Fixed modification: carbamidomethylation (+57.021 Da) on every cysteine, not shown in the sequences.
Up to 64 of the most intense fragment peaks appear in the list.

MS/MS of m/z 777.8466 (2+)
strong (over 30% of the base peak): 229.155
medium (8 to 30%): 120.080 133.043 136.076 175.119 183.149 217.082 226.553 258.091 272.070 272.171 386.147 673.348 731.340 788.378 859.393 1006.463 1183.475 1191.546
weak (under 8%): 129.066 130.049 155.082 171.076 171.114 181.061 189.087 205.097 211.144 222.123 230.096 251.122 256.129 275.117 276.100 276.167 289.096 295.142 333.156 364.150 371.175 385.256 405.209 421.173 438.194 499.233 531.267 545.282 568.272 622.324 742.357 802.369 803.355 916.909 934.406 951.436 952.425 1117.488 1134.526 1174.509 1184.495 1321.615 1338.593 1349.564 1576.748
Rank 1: TDFGQFGAYYETR
Reliability: 99%
Theoretical neutral mass: 1553.6787 Da | Backbone bonds with an ion: 11 of 12 | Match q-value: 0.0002 | Source protein: DUF5666 domain-containing protein (CBS1_07550, A0ABX5QT40) | Stretches of unproven order: T1-D2
Peak identities: {"y7": 859.393, "y8": 1006.463, "F immonium": 120.080, "Y immonium": 136.076, "y10": 1191.546, "y1": 175.119, "b2": 217.082, "y5": 731.340, "y2": 276.167, "y6": 802.369, "int(FGQ)": 333.156, "y4": 568.272, "y9": 1134.526, "a2": 189.087, "y10-17": 1174.509, "y9-17": 1117.488, "b4": 421.173, "b3": 364.150, "y3": 405.209}

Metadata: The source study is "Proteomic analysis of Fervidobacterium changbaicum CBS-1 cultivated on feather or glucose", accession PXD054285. Sampled organism(s): Fervidobacterium changbaicum. Sample conditions: strain: CBS-1; genome: CP026721. Digestion was done with trypsin. These spectra were measured on Orbitrap Exploris 480.